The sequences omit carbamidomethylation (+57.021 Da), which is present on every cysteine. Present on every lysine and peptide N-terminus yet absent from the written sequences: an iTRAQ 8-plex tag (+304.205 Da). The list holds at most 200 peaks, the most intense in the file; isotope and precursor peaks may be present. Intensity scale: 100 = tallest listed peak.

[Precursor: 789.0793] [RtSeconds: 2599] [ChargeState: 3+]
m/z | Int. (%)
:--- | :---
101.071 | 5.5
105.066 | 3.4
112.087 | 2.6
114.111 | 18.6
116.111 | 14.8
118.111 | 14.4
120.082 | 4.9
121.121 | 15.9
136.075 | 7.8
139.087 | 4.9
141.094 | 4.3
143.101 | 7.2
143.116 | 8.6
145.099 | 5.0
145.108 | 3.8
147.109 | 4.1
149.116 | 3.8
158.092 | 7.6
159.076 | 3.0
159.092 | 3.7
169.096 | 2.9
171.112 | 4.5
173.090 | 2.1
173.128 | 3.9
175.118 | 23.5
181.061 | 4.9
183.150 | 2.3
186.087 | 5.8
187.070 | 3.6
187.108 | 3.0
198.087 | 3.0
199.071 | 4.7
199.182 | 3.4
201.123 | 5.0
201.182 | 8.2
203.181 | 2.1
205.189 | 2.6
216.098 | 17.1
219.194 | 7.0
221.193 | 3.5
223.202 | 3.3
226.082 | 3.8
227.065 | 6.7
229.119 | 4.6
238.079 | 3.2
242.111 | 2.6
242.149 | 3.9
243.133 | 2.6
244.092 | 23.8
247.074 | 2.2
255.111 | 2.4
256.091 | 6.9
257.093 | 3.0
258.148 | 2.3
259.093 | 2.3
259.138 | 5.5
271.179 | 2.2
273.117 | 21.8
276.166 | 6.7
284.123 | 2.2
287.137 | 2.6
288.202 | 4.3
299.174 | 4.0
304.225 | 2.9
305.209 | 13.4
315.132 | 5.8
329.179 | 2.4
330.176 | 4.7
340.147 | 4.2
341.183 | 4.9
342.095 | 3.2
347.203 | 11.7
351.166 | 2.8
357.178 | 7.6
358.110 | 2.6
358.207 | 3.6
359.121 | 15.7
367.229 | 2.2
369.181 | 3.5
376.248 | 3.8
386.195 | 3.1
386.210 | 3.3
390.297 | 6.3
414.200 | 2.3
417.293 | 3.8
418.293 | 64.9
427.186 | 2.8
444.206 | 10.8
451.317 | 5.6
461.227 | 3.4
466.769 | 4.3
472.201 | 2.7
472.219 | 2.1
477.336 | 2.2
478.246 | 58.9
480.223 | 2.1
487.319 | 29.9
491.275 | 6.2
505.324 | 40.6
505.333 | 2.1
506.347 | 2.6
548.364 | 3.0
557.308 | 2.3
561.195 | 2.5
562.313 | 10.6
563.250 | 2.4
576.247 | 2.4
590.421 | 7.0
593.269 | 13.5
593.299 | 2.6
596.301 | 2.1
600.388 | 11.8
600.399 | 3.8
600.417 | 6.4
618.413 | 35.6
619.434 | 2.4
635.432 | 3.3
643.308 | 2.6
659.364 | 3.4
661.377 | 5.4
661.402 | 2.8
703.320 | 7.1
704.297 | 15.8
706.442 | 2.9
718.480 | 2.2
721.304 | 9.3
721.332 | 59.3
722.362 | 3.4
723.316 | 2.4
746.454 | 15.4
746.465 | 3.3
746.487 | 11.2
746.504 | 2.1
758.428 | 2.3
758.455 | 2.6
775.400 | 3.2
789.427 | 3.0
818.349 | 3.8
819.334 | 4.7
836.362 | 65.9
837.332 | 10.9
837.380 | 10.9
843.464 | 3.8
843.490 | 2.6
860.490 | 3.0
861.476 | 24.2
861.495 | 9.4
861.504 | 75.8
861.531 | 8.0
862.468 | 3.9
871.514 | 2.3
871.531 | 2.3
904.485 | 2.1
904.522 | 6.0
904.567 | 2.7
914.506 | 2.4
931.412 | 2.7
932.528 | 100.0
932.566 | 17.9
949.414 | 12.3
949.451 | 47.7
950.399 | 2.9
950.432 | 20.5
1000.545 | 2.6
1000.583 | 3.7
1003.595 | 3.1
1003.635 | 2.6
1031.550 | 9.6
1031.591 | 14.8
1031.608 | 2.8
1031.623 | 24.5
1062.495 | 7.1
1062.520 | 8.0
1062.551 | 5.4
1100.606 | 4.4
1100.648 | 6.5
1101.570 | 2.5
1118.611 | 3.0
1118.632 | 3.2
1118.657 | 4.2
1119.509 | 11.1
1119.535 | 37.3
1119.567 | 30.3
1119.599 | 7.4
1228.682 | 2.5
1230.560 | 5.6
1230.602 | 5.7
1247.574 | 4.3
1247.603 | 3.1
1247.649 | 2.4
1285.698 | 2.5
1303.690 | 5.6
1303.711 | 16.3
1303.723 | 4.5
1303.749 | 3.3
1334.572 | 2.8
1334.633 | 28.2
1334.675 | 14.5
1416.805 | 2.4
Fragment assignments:
imm. Q: 101.07
imm. R-17: 112.09
reporter ion: 114.11
reporter ion: 116.11
reporter ion: 118.11
reporter ion: 121.12
int. AV-28: 143.12
y1-17: 158.09
int. DA-28: 159.08
int. VS-18: 169.10
int. AV: 171.11
int. AT: 173.09
int. SL-28: 173.13
y1: 175.12
int. QG: 186.09
int. DA: 187.07
int. VS: 187.11
int. SQ-18: 198.09
int. SL: 201.12
int. SQ: 216.10
int. ID: 229.12
int. LQ: 242.15
int. QD: 244.09
int. DM: 247.07
y2-17: 259.14
int. SQG: 273.12
y2: 276.17
intact tag: 305.21
int. QDA: 315.13
int. SLQ: 329.18
y3-17: 330.18
y3: 347.20
int. LQD: 357.18
int. DQD: 359.12
a1: 390.30
int. QDAV: 414.20
b1: 418.29
int. SLQD: 444.21
int. IDQD: 472.20
a2: 477.34
y4: 478.25
b2-18: 487.32
b2: 505.32
y5-17: 576.25
a3: 590.42
y5: 593.27
b3-18: 600.40
b3: 618.41
y6-18: 703.32
y6-17: 704.30
y6: 721.33
b4: 746.47
y7-18: 818.35
y7-17: 819.33
y7: 836.36
b5-18: 843.49
b5: 861.50
b6-18: 914.51
y8-18: 931.41
b6: 932.53
y8: 949.45
b7: 1031.59
y9: 1062.52
b8-18: 1100.61
b8: 1118.66
y10: 1119.54
b9-18: 1228.68
y11-17: 1230.56
y11: 1247.60
b10-18: 1285.70
b10: 1303.71
y12: 1334.63
b11: 1416.81
Rank 1: LSLQDAVSQGLIDQDMATR (prob. 0.99)
Mods: only the fixed ones | Elemental formula: C92[13C]7H169N28[15N]O35S | Calculated monoisotopic mass: 2364.2262 Da | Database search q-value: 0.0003 | Observed mass: 2364.216 Da

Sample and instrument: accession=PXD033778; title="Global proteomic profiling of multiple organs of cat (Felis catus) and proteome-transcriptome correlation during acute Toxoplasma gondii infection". The sample was obtained from Felis catus. Tissue lysed in urea/thiourea, trypsin digestion, 8-plex iTRAQ labelling, SCX into 20 fractions, nanoLC on C18, TripleTOF 5600 data-dependent acquisition. Sample details: time: 7 days post-infection. enzyme=trypsin. What were the spectra measured on? TripleTOF 5600.